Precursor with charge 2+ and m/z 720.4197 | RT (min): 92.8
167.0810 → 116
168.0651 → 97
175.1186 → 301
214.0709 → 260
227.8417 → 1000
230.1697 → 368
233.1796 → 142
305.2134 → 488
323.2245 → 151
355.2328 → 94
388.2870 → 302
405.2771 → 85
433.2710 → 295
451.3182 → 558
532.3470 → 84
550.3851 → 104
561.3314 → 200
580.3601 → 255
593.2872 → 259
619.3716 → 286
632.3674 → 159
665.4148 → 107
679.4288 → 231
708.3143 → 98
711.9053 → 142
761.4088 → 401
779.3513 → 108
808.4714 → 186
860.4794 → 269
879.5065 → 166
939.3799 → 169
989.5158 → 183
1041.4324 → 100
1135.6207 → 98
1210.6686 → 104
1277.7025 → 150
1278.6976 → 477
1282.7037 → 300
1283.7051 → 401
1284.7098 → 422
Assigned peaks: 305.2134 intact tag, 405.2771 a1, 433.2710 b1, 451.3182 y1, 561.3314 b2, 580.3601 y2, 632.3674 b3, 679.4288 y3, 711.9053 p-NH3++, 761.4088 b4, 808.4714 y4, 860.4794 b5, 879.5065 y5, 989.5158 b6
Suggested sequence: [+304.2071]-QQAEVEK[+304.2071] - confident
PTMs: a TMTpro tag on the N-terminus and a TMTpro tag on K7; Chemical formula: C50[13C]14H108N12[15N]4O20; Mass error: -2.0 ppm; Explained intensity: 37%; Backbone bonds with an ion: 6 of 6; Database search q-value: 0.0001; Taxon: Homo sapiens; Order not fixed by the main ion series: none

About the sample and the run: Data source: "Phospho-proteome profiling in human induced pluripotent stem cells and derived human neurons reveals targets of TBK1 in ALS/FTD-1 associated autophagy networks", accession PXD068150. The analysed material came from Homo sapiens. Sample details: method: TMTpro 18-plex, Orbitrap HCD MS2. Proteins were digested with trypsin. Frag. method: HCD.